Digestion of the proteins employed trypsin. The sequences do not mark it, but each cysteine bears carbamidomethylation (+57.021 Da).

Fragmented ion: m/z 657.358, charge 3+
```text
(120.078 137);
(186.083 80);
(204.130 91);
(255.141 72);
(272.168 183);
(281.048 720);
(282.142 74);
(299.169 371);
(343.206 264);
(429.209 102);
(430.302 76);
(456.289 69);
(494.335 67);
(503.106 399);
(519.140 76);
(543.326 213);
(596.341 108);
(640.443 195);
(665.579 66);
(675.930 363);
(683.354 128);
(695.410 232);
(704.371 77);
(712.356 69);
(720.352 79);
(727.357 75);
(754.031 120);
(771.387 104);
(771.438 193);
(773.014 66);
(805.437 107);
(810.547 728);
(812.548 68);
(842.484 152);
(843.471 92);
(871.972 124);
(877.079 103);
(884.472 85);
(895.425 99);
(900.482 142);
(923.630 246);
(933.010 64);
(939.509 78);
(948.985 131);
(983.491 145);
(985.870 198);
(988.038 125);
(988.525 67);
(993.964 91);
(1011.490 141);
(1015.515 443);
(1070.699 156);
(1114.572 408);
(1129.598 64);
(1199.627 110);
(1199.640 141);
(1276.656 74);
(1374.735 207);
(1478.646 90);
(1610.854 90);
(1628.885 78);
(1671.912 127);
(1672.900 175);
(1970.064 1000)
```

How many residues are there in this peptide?
Residues: 18.

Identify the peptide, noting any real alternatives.
QVAPSIVFLDEIDSIAPR [98%]

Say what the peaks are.
255.14	y2-NH3
272.17	y2
282.14	b3-NH3
299.17	b3
343.21	y3
456.29	y4
543.33	y5
596.34	b6
695.41	b7
771.44	y7
842.48	b8
871.97	y16++
900.48	y8
1015.52	y9
1199.63	b11
1374.74	y12
1610.85	b15-NH3
1671.91	y15
1970.06	precursor

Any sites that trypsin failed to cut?
Missed sites: 0.

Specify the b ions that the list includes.
b3, b6, b7, b8 and b11.